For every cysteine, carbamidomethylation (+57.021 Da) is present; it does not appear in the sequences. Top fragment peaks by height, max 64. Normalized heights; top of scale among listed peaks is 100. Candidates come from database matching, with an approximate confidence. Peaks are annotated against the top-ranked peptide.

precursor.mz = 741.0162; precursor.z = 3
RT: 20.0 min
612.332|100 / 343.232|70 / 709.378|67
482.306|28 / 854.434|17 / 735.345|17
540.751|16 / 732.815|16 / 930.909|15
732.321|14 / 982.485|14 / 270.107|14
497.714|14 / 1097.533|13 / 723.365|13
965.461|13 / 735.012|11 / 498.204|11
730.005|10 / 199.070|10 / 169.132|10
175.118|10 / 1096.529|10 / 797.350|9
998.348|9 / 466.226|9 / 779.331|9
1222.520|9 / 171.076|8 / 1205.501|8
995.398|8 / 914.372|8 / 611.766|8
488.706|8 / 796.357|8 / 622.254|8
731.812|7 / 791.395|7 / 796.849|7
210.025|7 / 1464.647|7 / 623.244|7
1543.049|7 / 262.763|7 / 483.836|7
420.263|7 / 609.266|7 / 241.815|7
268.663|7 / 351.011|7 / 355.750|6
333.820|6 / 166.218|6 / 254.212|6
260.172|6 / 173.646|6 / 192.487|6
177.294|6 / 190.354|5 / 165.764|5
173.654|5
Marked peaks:
343.232  y3 +PVK
612.332  y6 +PGD
854.434  y8 +NQ
982.485  y9 +Q
1096.529  y10 +N
791.395  y14 2+
723.365  y7-NH3
965.461  y9-NH3
199.070  b2-NH3
622.254  b6-H2O
623.244  b6-NH3
995.398  b9-NH3
497.714  b9-H2O 2+
498.204  b9-NH3 2+
1222.520  b11-NH3
611.766  b11-NH3 2+
1464.647  b13-NH3
732.321  b13-H2O 2+
732.815  b13-NH3 2+
796.357  b14-H2O 2+
796.849  b14-NH3 2+
930.909  b17-H2O 2+
735.012  precursor-H2O 3+
735.345  precursor-NH3 3+
270.107  int. PGD
466.226  int. PGDPV
797.350  b14-NH3 2+ isotope
1097.533  y10 isotope
Best candidate: QSESAHKEDINQNQPGDPVK (90%)
PTMs: none | Molecular formula: C91H145N29O36 | Error: -6.3 ppm | Explained intensity: 59% | Cleavages seen: 6 of 19 | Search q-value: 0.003 | Protein: Short-chain dehydrogenase/reductase SDR (Fjoh_1840, A5FIU9) | Location: 209-228 | Organism: Flavobacterium johnsoniae | Precursor neutral mass: 2220.027 Da | Order taken from the database: Q1-H6, K7-I10, N13-Q14, P15-D17, P18-K20

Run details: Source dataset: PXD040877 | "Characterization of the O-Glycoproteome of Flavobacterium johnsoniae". The material is from Flavobacterium johnsoniae UW101. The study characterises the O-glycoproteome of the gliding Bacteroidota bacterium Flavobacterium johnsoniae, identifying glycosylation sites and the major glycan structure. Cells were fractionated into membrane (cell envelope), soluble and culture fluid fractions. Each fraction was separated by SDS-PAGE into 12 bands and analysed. Experimental condition: strain: UW101; material: soluble fraction; extract: SDS-PAGE gel bands, trypsin digest. Protein cleavage by trypsin. Tandem mass spectra were obtained on Orbitrap Fusion Lumos.